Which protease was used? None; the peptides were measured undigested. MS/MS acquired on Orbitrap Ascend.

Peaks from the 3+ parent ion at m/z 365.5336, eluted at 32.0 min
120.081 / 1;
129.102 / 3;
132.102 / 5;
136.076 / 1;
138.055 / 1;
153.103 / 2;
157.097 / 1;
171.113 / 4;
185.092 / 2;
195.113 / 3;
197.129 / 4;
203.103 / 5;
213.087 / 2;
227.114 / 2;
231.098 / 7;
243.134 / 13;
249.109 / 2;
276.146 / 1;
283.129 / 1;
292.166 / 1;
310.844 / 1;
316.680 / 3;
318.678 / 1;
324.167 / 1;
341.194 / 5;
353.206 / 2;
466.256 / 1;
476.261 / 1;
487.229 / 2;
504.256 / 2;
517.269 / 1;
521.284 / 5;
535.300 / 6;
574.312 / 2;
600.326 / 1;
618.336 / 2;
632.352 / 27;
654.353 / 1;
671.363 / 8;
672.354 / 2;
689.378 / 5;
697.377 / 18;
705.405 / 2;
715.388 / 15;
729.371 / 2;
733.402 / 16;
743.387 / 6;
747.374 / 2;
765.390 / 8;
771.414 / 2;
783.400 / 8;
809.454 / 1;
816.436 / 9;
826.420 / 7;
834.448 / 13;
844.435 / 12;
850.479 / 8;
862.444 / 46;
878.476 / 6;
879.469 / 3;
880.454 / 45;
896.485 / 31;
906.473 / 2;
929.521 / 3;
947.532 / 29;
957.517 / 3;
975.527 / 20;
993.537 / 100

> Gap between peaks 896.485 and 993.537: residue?
The gap comes to 97.052. The residue that fits is proline (P), residue mass 97.053.

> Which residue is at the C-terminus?
The residue is leucine or isoleucine (L/I).

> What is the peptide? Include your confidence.
TPSRYKTEL [secure]

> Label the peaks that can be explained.
132.102 y1 | 136.076 imm. Y | 157.097 internal PS-CO | 171.113 a2 | 185.092 internal PS | 203.103 internal TE-CO | 213.087 internal TE-H2O | 231.098 internal TE | 243.134 y2-H2O | 292.166 internal YK | 341.194 internal PSR | 504.256 internal PSRY | 535.300 internal SRYK | 632.352 internal PSRYK | 705.405 a6 | 715.388 b6-H2O | 733.402 b6 | 809.454 y6 | 816.436 b7-H2O | 834.448 b7 | 878.476 y7-H2O | 896.485 y7 | 975.527 y8-H2O | 993.537 y8

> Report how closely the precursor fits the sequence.
The theoretical m/z is 365.5329, which gives an error of +2.0 ppm.